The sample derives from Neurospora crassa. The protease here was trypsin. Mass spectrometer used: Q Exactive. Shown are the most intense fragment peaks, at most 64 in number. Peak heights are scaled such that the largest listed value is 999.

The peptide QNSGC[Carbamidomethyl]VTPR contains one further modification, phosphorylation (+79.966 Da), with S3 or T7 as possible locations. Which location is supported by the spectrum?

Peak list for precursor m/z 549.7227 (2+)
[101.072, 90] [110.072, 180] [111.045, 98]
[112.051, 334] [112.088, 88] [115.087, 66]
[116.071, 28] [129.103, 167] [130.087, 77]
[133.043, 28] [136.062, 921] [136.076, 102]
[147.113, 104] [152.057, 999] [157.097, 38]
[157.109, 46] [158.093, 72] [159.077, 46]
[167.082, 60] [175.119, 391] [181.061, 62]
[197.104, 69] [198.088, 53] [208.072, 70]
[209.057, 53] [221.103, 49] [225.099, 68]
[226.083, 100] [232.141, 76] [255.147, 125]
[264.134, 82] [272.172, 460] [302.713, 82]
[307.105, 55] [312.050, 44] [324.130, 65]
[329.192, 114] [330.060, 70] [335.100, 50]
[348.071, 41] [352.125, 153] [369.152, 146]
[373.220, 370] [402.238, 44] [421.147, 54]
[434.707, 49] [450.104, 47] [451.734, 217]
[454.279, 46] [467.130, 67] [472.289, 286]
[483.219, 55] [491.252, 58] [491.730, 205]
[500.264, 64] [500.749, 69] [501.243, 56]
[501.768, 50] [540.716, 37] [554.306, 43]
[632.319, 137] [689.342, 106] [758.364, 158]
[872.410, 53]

The site of modification is S3; the peptide is QNS[Phospho]GC[Carbamidomethyl]VTPR. y3 at 373.220, y4 at 472.289 and y5 at 632.319 will fit S3 but will not fit T7.

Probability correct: 99%
Interpreted peaks: 101.072 is a1, 112.088 is immonium R-NH3, 133.043 is immonium C(cam), 157.109 is y1-H2O, 158.093 is y1-NH3, 175.119 is y1, 225.099 is b2-H2O, 226.083 is b2-NH3, 255.147 is y2-NH3, 272.172 is y2, 369.152 is b4-H3PO4, 373.220 is y3, 450.104 is b4-NH3, 454.279 is y4-H2O, 467.130 is b4, 472.289 is y4, 540.716 is parent-H2O^2, 632.319 is y5, 689.342 is y6, 758.364 is y7-H3PO4, 872.410 is y8-H3PO4